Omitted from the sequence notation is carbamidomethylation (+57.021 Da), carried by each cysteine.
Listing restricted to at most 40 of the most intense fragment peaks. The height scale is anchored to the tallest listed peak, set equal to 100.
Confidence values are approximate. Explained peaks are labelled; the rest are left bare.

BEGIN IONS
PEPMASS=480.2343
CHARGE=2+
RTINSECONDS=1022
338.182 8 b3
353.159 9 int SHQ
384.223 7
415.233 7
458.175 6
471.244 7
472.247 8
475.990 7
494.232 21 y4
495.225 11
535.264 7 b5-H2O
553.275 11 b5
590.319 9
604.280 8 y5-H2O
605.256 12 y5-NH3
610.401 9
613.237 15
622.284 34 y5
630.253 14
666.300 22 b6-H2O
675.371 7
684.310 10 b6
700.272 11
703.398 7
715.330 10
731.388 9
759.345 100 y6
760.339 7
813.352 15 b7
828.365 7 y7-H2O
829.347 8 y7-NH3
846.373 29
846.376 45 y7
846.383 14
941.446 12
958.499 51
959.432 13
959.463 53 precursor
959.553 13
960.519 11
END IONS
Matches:
1. LSHQSMEK [firm]
Formula: C39H66N12O14S
Monoisotopic mass: 958.4542 Da
Neutral mass: 958.454 Da
Cleavage: one end was not made by the enzyme
Order not shown by the fragments: none

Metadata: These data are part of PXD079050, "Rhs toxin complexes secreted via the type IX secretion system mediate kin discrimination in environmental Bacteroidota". Sample from Chryseobacterium nematophagum. Sample conditions: material: culture supernatant (secreted proteins); time: overnight culture; extract: TCA precipitation. For digestion, trypsin was used. Which instrument? timsTOF HT.